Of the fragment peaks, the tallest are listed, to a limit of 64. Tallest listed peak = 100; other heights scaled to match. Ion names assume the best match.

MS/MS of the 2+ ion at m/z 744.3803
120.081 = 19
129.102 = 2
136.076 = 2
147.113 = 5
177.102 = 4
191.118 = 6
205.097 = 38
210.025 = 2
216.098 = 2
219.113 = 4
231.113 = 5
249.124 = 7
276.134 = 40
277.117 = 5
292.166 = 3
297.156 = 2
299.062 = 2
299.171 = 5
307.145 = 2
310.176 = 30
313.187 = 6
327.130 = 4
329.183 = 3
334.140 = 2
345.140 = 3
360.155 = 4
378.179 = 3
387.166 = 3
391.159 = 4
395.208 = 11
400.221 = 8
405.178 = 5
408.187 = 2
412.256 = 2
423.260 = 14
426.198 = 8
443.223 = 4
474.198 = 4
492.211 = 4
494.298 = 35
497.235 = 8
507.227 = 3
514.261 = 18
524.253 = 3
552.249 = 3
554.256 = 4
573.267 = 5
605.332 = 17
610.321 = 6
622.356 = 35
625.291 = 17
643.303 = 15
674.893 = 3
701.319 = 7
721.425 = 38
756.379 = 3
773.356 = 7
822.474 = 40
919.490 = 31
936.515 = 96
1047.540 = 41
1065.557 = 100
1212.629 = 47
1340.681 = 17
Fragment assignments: 147.113 is y1+ +K, 310.176 is y2+ +Y, 423.260 is y3+ +I, 494.298 is y4+ +A, 622.356 is y5+ +Q, 721.425 is y6+ +V, 822.474 is y7+ +T, 936.515 is y8+ +N, 1065.557 is y9+ +E, 1212.629 is y10+ +F, 1340.681 is y12+ +GA, 205.097 is b2+ +FG, 276.134 is b3+ +A, 552.249 is b5+ +FE, 129.102 is y1-H2O+, 292.166 is y2-H2O+, 605.332 is y5-NH3+, 919.490 is y8-NH3+, 1047.540 is y9-H2O+, 177.102 is a2+, 524.253 is a5+, 191.118 is int. AF-CO, 216.098 is int. NT, 219.113 is int. AF, 249.124 is int. FE-CO, 277.117 is int. FE, 299.171 is int. VQA, 313.187 is int. QAI, 327.130 is int. ENT-H2O, 329.183 is int. TVQ, 345.140 is int. ENT, 391.159 is int. FEN, 400.221 is int. TVQA, 405.178 is int. GAFE, 412.256 is int. VQAI, 443.223 is int. NTVQ, 492.211 is int. FENT, 120.081 is immonium F, 136.076 is immonium Y
Peptide call: FGAFENTVQAIYK
Confidence: very strong
Other candidates: none close
Mods: none
Calculated monoisotopic mass: 1486.7456 Da
From protein: CR057 protein (CHLRE_03g172300v5, Q84X74)
Stretches of unproven order: none

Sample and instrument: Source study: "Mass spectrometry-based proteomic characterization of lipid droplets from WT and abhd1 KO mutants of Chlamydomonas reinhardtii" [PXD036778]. The sample is from Chlamydomonas reinhardtii. Lipid droplets were isolated from nitrogen-starved Chlamydomonas reinhardtii wild type and two abhd1 insertional knockout mutants. Label-free proteomics compares the LD protein composition between the mutants and wild type, with three replicates each. Experimental condition: material: isolated lipid droplets; treatment: nitrogen starvation; genotype: abhd1-2 knockout. Enzymatic digestion was performed using trypsin. Acquired on Q Exactive HF.